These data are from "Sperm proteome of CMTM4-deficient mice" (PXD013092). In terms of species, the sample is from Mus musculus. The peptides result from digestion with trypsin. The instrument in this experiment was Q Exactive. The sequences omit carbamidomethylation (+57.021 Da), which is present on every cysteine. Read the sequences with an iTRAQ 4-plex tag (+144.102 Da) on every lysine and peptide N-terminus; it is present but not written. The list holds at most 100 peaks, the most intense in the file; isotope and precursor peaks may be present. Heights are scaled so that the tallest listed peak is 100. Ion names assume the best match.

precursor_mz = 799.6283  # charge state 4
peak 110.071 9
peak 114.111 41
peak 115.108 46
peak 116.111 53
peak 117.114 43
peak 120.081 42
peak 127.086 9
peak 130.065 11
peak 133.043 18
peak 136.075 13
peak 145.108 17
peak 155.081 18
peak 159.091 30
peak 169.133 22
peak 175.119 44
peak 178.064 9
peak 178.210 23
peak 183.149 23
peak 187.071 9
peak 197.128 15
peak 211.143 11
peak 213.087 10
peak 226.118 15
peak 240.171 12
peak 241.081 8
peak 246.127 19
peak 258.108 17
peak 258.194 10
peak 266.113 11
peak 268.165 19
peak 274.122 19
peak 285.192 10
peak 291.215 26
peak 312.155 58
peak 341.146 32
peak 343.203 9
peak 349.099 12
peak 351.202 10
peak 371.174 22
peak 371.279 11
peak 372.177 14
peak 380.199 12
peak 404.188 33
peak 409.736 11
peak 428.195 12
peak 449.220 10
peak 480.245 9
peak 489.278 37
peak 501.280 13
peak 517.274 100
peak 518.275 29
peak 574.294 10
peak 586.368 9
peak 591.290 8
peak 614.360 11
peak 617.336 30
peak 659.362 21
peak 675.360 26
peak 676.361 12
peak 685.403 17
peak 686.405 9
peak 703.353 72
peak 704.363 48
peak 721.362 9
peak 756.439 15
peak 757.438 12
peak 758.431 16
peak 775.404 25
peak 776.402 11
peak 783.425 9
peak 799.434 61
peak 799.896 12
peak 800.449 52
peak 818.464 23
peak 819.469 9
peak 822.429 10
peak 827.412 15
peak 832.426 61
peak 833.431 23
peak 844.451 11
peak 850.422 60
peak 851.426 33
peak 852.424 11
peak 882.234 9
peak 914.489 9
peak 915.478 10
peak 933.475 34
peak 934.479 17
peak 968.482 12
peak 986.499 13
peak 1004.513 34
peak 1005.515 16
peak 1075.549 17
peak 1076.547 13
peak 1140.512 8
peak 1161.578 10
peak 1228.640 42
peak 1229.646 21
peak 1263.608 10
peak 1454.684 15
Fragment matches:
y1 +R	175.119
y6	617.336
y8 +AS	775.404
y9 +G	832.426
y10 +T	933.475
y11 +A	1004.513
y12 +A	1075.549
y14 +GM	1263.608
b3 +DSG	404.188
b4 +L	517.274
b5 +W	703.353
b6 +F	850.422
b9 +PVD	1161.578
y11-H2O	986.499
a4	489.278
a5	675.360
a6	822.429
int. PGA	226.118
int. ADA	258.108
int. MAA	274.122
int. PVD	312.155
int. DPGA	341.146
int. CGM	349.099
imm(F)	120.081
imm(C(cam))	133.043
imm(W)	159.091
tag ion	145.108
reporter	114.111
reporter	115.108
reporter	116.111
reporter	117.114
b4 M+1	518.275
a5 M+1	676.361
b5 M+1	704.363
y8 M+1	776.402
y9 M+1	833.431
b6 M+1	851.426
b6 M+2	852.424
y10 M+1	934.479
y11 M+1	1005.515
y12 M+1	1076.547
Match: DSGLWFPVDPGADASLCGMAATGASGTNAVR - almost certain, 99%
Modifications: only the fixed ones
Monoisotopic mass: 3194.4883 Da
Error: -1.3 ppm
Explained intensity: 59%
Organism: Mus musculus
Measured neutral mass: 3194.484 Da
Residues whose order the peaks leave open: D1-G3, P7-D9, P10-C17, G18-M19, A24-S25, G26-V30